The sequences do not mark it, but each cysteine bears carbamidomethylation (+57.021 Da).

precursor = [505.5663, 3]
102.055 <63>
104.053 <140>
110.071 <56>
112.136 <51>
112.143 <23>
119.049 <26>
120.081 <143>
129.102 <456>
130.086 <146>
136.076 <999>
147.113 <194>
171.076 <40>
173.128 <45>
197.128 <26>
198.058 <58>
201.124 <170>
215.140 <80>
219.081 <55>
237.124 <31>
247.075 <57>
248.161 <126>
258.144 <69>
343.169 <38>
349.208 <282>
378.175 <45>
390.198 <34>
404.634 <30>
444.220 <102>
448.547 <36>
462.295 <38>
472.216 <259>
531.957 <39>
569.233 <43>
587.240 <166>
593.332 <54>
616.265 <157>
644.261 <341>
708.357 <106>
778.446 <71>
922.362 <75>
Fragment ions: y1 +K = 147.113, y2 +T = 248.161, y3 +T = 349.208, y4 +I = 462.295, y5 +M = 593.332, y6 +D = 708.357, b3 +REG = 343.169, b4 +E = 472.216, b5 +N[Deamidated] = 587.240, b6 +G = 644.261, b8 +YD = 922.362, y1-H2O = 129.102, y1-NH3 = 130.086, b5-H2O = 569.233, a4 = 444.220, a6 = 616.265, internal IT-H2O = 197.128, internal IT = 215.140, internal DM-CO = 219.081, internal DM = 247.075, immonium E = 102.055, immonium M = 104.053, immonium Y = 136.076
Leading candidate: REGEN[Deamidated]GYDMITTK, probability 0.99
Elemental formula: C62H99N17O25S | Calculated monoisotopic mass: 1513.6719 Da | Share of listed intensity explained: 81% | Bond coverage: 10 of 12 | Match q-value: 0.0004 | Residues the ladder does not order: R1-G3

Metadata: Protease for the digest: trypsin. Source instrument: Q Exactive.